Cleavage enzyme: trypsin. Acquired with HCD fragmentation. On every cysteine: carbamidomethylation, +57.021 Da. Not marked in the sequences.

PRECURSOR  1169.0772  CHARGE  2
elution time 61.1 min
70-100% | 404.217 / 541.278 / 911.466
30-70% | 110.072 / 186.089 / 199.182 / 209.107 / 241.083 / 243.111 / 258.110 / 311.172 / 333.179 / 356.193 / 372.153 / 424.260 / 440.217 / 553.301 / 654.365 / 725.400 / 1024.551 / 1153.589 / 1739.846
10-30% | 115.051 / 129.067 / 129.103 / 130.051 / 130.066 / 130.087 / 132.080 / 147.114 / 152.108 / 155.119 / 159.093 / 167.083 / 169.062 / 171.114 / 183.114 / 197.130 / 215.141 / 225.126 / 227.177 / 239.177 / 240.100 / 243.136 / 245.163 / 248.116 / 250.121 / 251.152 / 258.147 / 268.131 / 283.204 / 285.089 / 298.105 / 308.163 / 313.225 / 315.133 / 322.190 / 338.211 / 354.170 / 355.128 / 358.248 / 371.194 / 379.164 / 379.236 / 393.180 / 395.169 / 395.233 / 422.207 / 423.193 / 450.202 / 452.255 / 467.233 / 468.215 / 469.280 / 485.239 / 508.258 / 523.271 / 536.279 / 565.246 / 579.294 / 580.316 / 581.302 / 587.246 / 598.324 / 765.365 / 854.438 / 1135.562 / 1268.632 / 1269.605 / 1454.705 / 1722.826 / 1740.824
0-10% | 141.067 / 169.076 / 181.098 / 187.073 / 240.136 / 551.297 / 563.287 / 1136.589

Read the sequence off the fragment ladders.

With m/z 1169.0772 and charge 2+, the precursor has a neutral mass of 2336.140 Da.

We read the y series from the C-terminus, starting from water plus a proton (19.018):
y1 147.114: +128.096 = K
y ion 333.179: +186.065 = a gap that could be W, or A + D, or E + G
y ion 404.217: +71.038 = A
y ion 541.278: +137.061 = H
y ion 654.365: +113.087 = L/I
y ion 725.400: +71.035 = A
y ion 854.438: +129.038 = E
y ion 911.466: +57.028 = G
y ion 1024.551: +113.085 = L/I
y ion 1153.589: +129.038 = E
y ion 1268.632: +115.043 = D
y ion 1454.705: +186.073 = W
y ion 1739.846: +285.141 = a gap that could be E + R, or V + W
From the last y ion up to MH+: 597.30 = a gap (residues unknown)

b ladder, starting at 1.007 for a proton, read from the N-terminus:
b2 227.177: +226.170 = maybe L/I + L/I
b ion 469.280: +242.103 = a gap that could be N + Q
b ion 598.324: +129.044 = E

That gives (226.170 Da)(242.103 Da)E(285.141 Da)WDELGEALHA(186.065 Da)K; these steps do not settle the rest. Each L may be isoleucine.

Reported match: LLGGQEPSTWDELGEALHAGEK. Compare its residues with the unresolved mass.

Gap 226.170 -> LL (226.168)
Gap 242.103 -> GGQ (242.102)
Gap 285.141 -> PST (285.132)
Gap 186.065 -> GE (186.064)
Peptide mass: 2336.128 Da (calculated).

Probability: 0.99
Fragment matches:
- y1, 147.114
- y3, 333.179
- y4, 404.217
- y5, 541.278
- y6, 654.365
- y7, 725.400
- y8, 854.438
- y9, 911.466
- y10, 1024.551
- y11, 1153.589
- y12, 1268.632
- y13, 1454.705
- y16, 1739.846
- b2, 227.177
- b5, 469.280
- b6, 598.324
- y1-H2O, 129.103
- y1-NH3, 130.087
- y2-H2O, 258.147
- y5-H2O, 523.271
- y16-NH3, 1722.826
- b5-NH3, 452.255
- b6-H2O, 580.316
- b6-NH3, 581.302
- a2, 199.182
- int GEA-H2O, 240.100
- int GGQ, 243.111
- int GEA, 258.110
- int GQE, 315.133
- int ALH, 322.190
- int LGGQ, 356.193
- int LGEA, 371.194
- int GGQE, 372.153
- int HAGE, 395.169
- int PSTWD, 587.246
- imm. H, 110.072
- imm. W, 159.093